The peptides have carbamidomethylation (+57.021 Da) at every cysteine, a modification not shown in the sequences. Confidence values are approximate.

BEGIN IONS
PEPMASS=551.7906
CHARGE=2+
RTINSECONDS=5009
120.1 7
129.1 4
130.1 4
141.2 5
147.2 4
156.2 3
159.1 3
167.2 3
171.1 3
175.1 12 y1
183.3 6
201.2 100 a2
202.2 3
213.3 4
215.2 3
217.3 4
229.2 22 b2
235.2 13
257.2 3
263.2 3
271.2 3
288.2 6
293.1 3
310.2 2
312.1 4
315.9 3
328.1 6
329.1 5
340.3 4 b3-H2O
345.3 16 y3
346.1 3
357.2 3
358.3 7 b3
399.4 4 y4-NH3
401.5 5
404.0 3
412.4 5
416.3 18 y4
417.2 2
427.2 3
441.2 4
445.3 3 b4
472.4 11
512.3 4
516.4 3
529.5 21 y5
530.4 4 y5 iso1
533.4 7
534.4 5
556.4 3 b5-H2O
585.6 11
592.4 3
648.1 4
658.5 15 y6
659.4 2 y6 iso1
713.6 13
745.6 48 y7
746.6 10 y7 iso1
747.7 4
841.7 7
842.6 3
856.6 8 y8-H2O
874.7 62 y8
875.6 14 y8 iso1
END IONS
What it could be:
#1 DIESELAGIR - 99%
Mods: none; Molecular formula: C46H79N13O18; Theoretical neutral mass: 1101.5666 Da; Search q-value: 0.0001; Precursor neutral mass: 1101.567 Da; Residues the ladder does not order: D1-I2, G8-I9

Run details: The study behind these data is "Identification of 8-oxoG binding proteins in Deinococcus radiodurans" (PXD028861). Taxonomy: Deinococcus radiodurans R1 = ATCC 13939 = DSM 20539. Sample conditions: strain: R1 (ATCC 13939); material: whole-cell lysate; genotype: wild type; treatment: 8-oxoG-modified RNA bait; medium: TGY; time: harvested at OD600 0.8; extract: RNA affinity pull-down eluate. The digesting enzyme was trypsin. Precursor fragmentation: HCD. MS2 resolution: low (0.5 m/z tolerance).